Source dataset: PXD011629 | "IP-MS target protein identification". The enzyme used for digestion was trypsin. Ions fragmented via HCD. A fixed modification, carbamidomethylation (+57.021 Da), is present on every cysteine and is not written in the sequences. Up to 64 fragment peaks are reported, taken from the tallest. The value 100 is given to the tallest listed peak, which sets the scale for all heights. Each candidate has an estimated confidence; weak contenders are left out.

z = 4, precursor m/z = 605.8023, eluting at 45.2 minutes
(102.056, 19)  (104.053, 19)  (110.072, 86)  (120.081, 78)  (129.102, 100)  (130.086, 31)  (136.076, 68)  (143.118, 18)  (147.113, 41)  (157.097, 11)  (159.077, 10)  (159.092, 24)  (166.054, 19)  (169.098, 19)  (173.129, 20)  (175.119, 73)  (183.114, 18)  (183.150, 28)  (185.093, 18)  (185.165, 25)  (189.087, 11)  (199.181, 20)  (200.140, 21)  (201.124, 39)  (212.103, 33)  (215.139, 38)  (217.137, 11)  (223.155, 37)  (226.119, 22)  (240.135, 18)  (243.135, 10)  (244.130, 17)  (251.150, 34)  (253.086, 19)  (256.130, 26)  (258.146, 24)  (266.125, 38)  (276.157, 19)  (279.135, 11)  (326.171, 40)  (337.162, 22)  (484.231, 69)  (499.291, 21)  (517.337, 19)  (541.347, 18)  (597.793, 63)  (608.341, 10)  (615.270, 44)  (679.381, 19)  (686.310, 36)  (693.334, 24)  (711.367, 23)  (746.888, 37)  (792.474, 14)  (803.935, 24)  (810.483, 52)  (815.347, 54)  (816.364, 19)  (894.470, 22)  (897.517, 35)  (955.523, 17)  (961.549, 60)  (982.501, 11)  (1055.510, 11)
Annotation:
| m/z | ion |
|---|---|
| 147.113 | y1 |
| 276.157 | y2 |
| 517.337 | y4 |
| 711.367 | y11²⁺ |
| 746.888 | y12²⁺ |
| 266.125 | b2 |
| 337.162 | b3 |
| 484.231 | b4 |
| 615.270 | b5 |
| 686.310 | b6 |
| 815.347 | b7 |
| 129.102 | y1-H2O |
| 130.086 | y1-NH3 |
| 258.146 | y2-H2O |
| 894.470 | y15-H2O²⁺ |
| 102.056 | Imm-E |
| 104.053 | Imm-M |
| 110.072 | Imm-H |
| 120.081 | Imm-F |
| 159.092 | Imm-W |
Likeliest peptide: HQAFMAELASNKEW[Dioxidation]LDKIEK
Posterior probability: 0.80
Observed mass: 2419.180 Da